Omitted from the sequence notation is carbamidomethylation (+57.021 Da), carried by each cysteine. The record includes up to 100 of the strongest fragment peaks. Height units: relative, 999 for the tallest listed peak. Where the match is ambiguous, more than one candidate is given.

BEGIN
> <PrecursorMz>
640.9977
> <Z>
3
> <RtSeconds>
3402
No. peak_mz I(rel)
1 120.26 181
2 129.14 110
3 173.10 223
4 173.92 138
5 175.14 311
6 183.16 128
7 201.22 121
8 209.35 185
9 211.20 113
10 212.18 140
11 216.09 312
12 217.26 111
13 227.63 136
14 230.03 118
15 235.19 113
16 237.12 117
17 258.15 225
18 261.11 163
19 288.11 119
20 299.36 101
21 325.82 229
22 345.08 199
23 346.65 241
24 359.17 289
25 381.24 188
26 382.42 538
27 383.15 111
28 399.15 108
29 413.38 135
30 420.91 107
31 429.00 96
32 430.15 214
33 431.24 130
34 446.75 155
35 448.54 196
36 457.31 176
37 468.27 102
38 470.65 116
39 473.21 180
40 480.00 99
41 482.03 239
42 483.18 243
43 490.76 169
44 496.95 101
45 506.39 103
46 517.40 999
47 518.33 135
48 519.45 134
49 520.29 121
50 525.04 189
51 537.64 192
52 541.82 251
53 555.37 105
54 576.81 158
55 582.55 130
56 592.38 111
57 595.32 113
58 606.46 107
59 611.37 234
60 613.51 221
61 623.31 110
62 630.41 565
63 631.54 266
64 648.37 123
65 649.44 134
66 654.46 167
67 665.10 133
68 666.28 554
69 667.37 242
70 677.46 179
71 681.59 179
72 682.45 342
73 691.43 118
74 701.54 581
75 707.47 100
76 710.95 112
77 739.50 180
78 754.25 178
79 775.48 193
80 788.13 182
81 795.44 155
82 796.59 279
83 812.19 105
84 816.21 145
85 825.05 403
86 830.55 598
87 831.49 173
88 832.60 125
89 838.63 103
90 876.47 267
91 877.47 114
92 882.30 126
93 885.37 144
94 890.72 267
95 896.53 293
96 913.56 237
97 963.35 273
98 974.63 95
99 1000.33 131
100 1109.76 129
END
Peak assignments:
y1 +R	175.14
y2 +I	288.11
y3 +A	359.17
y4 +A	430.15
y4²⁺	216.09
y5 +S	517.40
y6 +L	630.41
y7 +A	701.54
y8 +E	830.55
b3²⁺ +LNH	183.16
b5 +DD	595.32
b6 +A	666.28
b7²⁺ +P	382.42
b8 +L	876.47
b9 +S	963.35
y5 isotope	518.33
y6 isotope	631.54
b6 isotope	667.37
y8 isotope	831.49
b8 isotope	877.47
Match: LNHDDAPLSQEALSAAIR
Confidence: secure, 99%
Molecular formula: C81H133N25O29 | Monoisotopic mass: 1919.9701 Da | Precursor error: +0.6 ppm | Share of listed intensity explained: 35% | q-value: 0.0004 | Protein match: D-glycerate dehydrogenase (BK022_06510, A0A1S1P7U0) | Species: Methylorubrum extorquens

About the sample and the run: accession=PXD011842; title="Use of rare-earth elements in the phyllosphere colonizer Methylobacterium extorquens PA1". The sample comes from Methylorubrum extorquens PA1. The sample: strain: PA1; material: bacterial cells. Proteins were proteolysed with trypsin. The spectra come from Orbitrap Fusion, and fragmentation was by HCD. Fragment masses are of low resolution, good to about 0.5 m/z.